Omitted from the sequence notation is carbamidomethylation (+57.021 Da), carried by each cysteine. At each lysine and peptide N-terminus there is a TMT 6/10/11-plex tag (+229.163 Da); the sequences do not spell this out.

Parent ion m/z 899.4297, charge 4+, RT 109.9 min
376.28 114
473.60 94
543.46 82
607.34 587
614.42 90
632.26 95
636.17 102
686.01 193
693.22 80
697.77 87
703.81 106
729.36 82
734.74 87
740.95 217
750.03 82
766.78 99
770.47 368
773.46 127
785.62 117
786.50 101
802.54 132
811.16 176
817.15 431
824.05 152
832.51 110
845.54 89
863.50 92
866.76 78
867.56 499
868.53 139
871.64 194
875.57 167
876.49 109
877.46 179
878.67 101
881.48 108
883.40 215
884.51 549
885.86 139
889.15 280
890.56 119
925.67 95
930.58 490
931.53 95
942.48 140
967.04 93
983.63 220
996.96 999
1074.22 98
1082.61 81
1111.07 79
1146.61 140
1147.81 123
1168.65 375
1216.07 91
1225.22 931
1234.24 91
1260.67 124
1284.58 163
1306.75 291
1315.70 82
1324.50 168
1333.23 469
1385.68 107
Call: SPISTSQPTNQSM(ox)DDTREDIYVNYPTFSR, 0.90
PTMs: oxidation on M13
Molecular formula: C150[13C]4H237N40[15N]O56S
Theoretical neutral mass: 3593.6783 Da
Explained intensity: 41%
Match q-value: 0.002
Source protein: CD226 antigen (CD226, Q15762)
Position in protein: 302-330
Protein's organism: Homo sapiens
Measured neutral mass: 3593.690 Da
Residues whose order the peaks leave open: S1-S4, T5-S6, N10-E18, P25-R29
Marked peaks: 607.34 [y5] | 770.47 [y6 +Y] | 884.51 [y7 +N] | 983.63 [y8 +V] | 1146.61 [y9 +Y] | 1234.24 [y20 2+] | 1284.58 [y21 2+ +T] | 1333.23 [y22 2+ +P] | 614.42 [b4] | 802.54 [b6 +TS] | 930.58 [b7 +Q] | 1111.07 [b18 2+] | 1168.65 [b19 2+ +D] | 1225.22 [b20 2+ +I] | 1306.75 [b21 2+ +Y] | 931.53 [b7 isotope] | 1147.81 [y9 isotope]

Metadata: The origin of the sample is Homo sapiens. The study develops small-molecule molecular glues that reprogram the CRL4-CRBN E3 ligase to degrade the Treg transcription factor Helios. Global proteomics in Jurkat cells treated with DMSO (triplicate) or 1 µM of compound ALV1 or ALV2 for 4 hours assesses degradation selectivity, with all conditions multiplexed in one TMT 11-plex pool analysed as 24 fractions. Sample details: run type: fraction series; strain: Jurkat; material: cells; health: T-cell acute lymphoblastic leukemia cell line; time: 4 hours; tmt channels: vehicle (DMSO) x3, ALV1 1 µM, ALV2 1 µM; fraction: 14. The digest was prepared with trypsin. The mass spectrometer used was Orbitrap Fusion Lumos, with CID as the fragmentation method. Fragment m/z values are accurate only to about 0.5.